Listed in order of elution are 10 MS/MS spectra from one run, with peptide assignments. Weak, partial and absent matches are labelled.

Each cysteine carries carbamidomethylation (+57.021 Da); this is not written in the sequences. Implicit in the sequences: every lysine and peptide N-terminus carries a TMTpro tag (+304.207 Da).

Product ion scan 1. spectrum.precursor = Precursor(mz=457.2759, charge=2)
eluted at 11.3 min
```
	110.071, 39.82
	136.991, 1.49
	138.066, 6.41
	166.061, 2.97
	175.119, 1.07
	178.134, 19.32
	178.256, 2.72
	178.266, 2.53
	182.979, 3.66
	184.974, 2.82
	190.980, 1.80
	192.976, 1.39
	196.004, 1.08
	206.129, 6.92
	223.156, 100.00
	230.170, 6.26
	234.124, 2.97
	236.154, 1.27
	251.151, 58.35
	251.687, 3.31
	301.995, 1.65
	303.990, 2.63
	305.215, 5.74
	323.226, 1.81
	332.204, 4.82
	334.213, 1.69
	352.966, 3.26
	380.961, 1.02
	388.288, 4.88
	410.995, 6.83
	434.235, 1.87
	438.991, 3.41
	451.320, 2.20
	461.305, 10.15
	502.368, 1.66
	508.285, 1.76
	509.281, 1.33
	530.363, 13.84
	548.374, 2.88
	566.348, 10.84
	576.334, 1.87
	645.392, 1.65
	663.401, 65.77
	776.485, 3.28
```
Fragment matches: none
Candidate: not identified
Neutral mass: 912.537 Da

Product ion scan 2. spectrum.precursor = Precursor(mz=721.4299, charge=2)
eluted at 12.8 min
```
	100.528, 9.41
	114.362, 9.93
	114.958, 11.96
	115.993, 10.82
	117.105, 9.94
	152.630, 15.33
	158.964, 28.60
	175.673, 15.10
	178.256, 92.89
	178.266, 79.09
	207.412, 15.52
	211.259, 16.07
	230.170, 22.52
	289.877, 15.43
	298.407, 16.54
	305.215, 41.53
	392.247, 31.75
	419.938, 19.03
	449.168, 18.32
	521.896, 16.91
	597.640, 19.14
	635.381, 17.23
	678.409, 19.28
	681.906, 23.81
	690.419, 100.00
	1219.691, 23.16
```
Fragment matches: none
Candidate: no confident match
Neutral mass: 1440.845 Da

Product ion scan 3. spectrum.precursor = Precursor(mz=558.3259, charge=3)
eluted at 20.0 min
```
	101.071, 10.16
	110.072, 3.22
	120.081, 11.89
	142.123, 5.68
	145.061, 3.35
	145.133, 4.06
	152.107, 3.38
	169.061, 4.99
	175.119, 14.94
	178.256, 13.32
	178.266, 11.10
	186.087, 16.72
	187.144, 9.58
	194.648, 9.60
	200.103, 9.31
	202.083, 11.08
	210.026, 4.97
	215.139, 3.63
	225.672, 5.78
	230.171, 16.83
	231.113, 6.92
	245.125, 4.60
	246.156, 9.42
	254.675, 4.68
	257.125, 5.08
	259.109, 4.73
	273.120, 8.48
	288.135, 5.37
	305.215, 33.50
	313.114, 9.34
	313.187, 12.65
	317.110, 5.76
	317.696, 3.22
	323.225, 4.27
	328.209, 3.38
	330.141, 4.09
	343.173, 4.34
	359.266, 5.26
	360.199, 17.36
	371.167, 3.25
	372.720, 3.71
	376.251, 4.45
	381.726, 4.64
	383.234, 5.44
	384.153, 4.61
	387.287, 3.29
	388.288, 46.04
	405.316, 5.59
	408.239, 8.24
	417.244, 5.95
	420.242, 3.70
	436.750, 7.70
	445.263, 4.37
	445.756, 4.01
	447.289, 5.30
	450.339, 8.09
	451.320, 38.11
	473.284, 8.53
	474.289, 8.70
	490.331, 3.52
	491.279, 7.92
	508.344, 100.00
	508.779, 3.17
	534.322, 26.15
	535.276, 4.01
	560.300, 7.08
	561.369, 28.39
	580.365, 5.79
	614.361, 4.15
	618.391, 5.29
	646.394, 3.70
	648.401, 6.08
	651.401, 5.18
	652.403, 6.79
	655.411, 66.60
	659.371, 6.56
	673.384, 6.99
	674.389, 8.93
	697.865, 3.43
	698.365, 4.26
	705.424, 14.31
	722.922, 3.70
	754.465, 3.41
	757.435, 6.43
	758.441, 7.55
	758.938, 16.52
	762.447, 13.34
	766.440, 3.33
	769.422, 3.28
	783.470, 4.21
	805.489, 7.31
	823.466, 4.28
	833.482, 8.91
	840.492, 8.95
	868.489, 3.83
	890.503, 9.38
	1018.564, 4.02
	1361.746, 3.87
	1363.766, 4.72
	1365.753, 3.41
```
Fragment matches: none
Candidate: no peptide assigned
Neutral mass: 1671.956 Da

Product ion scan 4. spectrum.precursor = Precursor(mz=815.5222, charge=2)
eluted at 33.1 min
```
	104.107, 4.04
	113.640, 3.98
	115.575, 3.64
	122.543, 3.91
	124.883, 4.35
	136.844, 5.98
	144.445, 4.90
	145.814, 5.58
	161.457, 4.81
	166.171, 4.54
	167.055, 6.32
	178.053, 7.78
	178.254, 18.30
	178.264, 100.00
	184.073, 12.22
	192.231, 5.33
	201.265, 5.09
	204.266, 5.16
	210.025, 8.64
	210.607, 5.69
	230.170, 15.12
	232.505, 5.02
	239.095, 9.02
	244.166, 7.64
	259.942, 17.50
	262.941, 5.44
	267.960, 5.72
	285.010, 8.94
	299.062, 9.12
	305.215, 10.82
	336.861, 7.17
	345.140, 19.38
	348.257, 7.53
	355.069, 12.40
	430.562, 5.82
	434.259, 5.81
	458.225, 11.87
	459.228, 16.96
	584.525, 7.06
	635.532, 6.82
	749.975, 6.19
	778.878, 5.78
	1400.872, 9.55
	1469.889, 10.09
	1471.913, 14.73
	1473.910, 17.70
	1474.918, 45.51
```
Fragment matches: none
Candidate: no peptide assigned
Neutral mass: 1629.030 Da

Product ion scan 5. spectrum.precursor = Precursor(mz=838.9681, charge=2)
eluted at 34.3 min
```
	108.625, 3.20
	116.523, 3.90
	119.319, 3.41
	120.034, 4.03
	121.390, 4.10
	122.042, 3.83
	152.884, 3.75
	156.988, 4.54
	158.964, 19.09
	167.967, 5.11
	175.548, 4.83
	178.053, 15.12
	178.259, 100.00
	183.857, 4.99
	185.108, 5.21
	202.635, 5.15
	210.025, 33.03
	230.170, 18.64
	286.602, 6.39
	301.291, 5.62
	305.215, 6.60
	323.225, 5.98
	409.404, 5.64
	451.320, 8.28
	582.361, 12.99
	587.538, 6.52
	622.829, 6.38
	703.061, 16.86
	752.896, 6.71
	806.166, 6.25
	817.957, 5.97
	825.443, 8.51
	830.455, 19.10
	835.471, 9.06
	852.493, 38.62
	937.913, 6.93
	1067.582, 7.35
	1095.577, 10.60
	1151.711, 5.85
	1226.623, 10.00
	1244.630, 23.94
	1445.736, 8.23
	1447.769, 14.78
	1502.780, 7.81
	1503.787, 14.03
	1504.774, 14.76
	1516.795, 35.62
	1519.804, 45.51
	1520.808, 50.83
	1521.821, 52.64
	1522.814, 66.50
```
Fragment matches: {"451.320": "y1", "582.361": "y2", "825.443": "y4", "852.493": "b4", "1095.577": "b6", "1226.623": "b7", "835.471": "b4-17", "1067.582": "a6", "830.455": "prec-17(2+)", "305.215": "tag ion"}
Candidate: IRYDNEMK
Certainty: very weak
Neutral mass: 1675.922 Da

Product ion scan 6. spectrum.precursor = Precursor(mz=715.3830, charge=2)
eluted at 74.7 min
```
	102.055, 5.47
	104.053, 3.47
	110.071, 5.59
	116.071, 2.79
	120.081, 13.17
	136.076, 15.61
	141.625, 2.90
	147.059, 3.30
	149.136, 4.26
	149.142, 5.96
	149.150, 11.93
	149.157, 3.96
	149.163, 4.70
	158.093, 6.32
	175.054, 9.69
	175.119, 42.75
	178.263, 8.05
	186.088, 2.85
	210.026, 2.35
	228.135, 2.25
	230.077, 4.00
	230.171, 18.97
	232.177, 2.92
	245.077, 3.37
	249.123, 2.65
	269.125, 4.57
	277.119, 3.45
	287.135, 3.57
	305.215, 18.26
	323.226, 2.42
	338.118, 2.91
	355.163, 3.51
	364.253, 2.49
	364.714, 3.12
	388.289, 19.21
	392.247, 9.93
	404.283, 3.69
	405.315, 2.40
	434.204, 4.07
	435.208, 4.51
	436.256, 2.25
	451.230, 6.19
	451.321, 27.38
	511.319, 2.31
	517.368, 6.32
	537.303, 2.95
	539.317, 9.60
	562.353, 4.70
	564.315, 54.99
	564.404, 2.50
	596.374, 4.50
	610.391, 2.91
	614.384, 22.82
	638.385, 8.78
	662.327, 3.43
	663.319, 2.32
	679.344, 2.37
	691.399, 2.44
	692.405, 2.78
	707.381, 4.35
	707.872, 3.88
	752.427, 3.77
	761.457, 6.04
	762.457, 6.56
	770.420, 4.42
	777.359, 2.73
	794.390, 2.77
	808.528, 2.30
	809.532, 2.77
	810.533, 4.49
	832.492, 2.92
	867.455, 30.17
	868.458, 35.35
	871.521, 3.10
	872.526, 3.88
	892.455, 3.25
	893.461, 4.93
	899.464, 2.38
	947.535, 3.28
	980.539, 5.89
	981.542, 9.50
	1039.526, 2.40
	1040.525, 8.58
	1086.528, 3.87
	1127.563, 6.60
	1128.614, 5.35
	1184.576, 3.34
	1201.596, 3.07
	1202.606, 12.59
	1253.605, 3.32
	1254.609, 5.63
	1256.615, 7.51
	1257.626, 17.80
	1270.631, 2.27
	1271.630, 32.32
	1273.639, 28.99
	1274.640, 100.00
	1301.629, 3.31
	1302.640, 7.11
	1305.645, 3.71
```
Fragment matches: none
Candidate: no confident match
Neutral mass: 1428.751 Da

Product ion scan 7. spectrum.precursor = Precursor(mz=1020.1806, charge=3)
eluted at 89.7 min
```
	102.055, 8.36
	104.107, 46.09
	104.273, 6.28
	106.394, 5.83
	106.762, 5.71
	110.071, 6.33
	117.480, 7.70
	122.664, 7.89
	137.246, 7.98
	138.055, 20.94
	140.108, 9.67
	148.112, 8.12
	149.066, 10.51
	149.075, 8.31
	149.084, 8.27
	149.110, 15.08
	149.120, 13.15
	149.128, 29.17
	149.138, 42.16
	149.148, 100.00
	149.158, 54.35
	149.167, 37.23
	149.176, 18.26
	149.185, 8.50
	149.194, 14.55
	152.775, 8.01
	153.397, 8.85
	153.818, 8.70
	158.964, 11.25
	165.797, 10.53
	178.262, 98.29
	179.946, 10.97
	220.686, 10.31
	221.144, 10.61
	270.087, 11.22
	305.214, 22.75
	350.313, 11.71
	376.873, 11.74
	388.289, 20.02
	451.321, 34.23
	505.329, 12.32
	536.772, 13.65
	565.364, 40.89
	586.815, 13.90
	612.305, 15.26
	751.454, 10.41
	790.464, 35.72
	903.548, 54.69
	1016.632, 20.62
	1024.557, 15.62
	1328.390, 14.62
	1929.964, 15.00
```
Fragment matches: {"451.321": "y1", "565.364": "y2", "1024.557": "y7", "505.329": "b2", "790.464": "b5", "903.548": "b6", "1016.632": "b7", "102.055": "Imm-E", "305.214": "tag ion"}
Candidate: SIVEGIIEEEEEDEEGSESVNK
Certainty: strong
Mods: only the fixed ones
Molecular formula: C116[13C]14H210N26[15N]4O53
Taxon: Mus musculus
Neutral mass: 3057.520 Da

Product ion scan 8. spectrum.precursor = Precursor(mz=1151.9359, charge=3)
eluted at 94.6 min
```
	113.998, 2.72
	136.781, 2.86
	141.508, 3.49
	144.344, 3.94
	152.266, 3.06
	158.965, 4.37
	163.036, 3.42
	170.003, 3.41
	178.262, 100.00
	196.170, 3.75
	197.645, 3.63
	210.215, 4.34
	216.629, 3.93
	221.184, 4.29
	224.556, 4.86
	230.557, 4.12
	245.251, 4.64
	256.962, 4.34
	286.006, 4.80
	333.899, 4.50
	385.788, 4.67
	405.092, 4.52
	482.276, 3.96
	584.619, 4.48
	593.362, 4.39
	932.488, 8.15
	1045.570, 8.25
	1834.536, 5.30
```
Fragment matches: none
Candidate: no confident match
Neutral mass: 3452.786 Da

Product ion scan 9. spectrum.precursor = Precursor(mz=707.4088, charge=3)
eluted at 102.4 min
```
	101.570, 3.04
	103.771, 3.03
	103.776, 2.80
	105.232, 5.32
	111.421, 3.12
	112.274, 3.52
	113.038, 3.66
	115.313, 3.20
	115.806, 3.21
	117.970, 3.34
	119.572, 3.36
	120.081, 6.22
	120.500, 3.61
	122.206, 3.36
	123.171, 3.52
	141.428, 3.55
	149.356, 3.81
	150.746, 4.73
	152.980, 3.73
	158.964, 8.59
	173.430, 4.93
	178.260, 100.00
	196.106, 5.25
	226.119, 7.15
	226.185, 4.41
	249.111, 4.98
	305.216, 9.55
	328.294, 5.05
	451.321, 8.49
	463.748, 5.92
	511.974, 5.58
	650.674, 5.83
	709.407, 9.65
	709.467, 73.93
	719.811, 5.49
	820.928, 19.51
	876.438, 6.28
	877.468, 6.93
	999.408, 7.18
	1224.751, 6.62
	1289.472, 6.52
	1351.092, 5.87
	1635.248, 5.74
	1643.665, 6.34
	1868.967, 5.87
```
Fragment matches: none
Candidate: unknown
Neutral mass: 2119.205 Da

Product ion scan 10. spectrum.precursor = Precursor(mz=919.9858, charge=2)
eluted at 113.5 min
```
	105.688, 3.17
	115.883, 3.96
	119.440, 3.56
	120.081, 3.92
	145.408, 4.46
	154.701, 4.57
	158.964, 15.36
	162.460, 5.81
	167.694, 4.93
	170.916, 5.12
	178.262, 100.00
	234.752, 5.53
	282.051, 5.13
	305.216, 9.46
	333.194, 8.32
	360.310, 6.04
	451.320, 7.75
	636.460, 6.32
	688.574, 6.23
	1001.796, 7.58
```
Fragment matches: none
Candidate: no peptide assigned
Neutral mass: 1837.957 Da

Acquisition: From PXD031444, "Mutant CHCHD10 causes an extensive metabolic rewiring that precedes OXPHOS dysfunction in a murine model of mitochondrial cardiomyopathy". Taxon: Mus musculus. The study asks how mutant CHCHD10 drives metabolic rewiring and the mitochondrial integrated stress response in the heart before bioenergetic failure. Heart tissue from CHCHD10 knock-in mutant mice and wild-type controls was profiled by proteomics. Recorded for this sample: material: heart. Proteins were proteolysed with trypsin. Which instrument and fragmentation? Orbitrap Fusion Lumos and HCD.